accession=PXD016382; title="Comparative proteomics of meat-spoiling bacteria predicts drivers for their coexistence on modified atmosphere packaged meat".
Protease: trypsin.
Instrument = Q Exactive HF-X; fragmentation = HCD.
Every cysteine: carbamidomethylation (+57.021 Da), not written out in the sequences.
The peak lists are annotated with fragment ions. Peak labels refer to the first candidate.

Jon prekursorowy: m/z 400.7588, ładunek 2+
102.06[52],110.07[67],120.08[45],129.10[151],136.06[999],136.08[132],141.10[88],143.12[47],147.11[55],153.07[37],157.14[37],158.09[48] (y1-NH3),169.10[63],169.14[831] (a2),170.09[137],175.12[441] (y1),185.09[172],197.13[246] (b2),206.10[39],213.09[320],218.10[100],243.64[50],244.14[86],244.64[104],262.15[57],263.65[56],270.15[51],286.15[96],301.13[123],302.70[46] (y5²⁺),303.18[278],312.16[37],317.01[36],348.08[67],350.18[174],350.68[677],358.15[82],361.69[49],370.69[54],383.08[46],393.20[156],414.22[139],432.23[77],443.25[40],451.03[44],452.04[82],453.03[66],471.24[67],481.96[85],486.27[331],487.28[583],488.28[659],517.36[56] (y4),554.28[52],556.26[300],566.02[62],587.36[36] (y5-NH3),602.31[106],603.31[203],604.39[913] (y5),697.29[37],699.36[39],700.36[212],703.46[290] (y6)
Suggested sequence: PVSTLKR (0.90)
Modified residues: none
Theoretical neutral mass: 799.4916 Da
Error: +14.3 ppm
Matched intensity: 27%
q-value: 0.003
From protein: Resolvase/invertase-type recombinase catalytic domain-containing protein (BN424_pb0006, A0A1Z5AYZ9)
Protein positions: 180-186
Species: Carnobacterium maltaromaticum
Cleavage: one end was not made by the enzyme
Stretches of unproven order: T4-K6